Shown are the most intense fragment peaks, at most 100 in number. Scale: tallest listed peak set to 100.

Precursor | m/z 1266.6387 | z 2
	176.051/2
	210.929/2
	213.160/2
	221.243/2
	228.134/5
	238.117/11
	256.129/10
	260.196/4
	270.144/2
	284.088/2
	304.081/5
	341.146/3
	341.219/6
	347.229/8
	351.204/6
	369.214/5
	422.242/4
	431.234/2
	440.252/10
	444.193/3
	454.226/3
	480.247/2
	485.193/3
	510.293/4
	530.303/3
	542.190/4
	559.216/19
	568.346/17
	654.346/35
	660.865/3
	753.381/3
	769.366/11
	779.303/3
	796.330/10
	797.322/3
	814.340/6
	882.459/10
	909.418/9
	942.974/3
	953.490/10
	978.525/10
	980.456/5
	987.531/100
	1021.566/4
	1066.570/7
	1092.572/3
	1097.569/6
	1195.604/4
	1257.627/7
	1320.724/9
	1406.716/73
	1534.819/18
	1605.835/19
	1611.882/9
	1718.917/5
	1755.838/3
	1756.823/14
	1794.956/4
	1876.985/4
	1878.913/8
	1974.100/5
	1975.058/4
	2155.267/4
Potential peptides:
1) [Gln->pyro-Glu]-QFANDPGTIAKPNELALDGSYSLK	moderate
2) [Gln->pyro-Glu]-QFANDPGTLAKPNELALDGSYSLK	very low
Precursor neutral mass: 2531.263 Da
Ion assignments (first sequence):
- y19²⁺, 987.53
- y13, 1406.72
- y6, 654.35
- y15, 1605.84
- b5, 559.22
- y14, 1534.82
- int. PGTIAK, 568.35
- int. PGT-H2O, 238.12
- y7, 769.37
- y9, 953.49
- b8-H2O, 796.33
- int. PGTIA, 440.25
- int. PGT, 256.13
- y8, 882.46
- y19-H2O²⁺, 978.53
- b9-H2O, 909.42
- b18, 1878.91
- y3, 347.23
- y10, 1066.57
- parent-H2O²⁺, 1257.63
- b8, 814.34
- int. PGTI, 369.21
- y16, 1718.92
- b10-H2O, 980.46
- b5-NH3, 542.19
- y18, 1876.99
- y2, 260.20
- y4, 510.29
- y11, 1195.60
- int. PNE, 341.15
- b4, 444.19
- b8-NH3, 797.32

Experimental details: In terms of species, the sample is from Maribacter sp. MAR_2009_72. The proteins were cleaved with trypsin. Instrument used: Q Exactive HF. Fragmentation used: HCD.